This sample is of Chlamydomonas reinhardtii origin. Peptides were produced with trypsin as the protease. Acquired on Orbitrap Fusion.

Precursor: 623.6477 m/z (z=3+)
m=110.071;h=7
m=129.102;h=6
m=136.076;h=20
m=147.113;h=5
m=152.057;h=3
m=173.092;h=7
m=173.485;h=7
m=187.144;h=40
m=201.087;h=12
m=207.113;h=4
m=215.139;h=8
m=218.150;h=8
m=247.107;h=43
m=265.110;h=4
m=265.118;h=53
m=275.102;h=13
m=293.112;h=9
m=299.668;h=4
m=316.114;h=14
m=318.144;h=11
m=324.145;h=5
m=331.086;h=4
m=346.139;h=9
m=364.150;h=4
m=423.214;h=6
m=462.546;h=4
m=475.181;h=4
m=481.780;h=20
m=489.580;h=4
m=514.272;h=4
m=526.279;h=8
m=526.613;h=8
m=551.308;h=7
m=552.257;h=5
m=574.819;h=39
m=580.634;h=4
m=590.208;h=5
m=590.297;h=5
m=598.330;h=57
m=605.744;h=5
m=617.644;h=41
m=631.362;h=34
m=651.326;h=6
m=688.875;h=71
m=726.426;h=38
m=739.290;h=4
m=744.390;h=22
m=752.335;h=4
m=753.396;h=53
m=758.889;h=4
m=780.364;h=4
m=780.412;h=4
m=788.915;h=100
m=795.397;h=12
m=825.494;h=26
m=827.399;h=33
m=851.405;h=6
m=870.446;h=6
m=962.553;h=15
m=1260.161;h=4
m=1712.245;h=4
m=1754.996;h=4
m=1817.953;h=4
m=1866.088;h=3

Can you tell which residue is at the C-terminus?
Alanine (A).

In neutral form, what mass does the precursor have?
It comes to 1867.921 Da, via (m/z − 1.00728) × 3.

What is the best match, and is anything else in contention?
1. EYAEDIWHVKPARPSA | 99%

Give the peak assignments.
598.330: y6
299.668: y6 2+
726.426: y7
825.494: y8
962.553: y9
481.780: y9 2+
574.819: y10 2+
631.362: y11 2+
688.875: y12 2+
753.396: y13 2+
788.915: y14 2+
526.279: y14 3+
870.446: y15 2+
580.634: y15 3+
293.112: b2
364.150: b3
207.113: y4-NH3 2+
744.390: y13-H2O 2+
275.102: b2-H2O
346.139: b3-H2O
475.181: b4-H2O
590.208: b5-H2O
265.118: a2
617.644: p-H2O 3+
173.092: internal AE-CO
201.087: internal AE
316.114: internal AED
324.145: internal WH
423.214: internal WHV
551.308: internal WHVK
552.257: internal DIWH
110.071: H immonium
136.076: Y immonium
526.613: y14 3+ M+1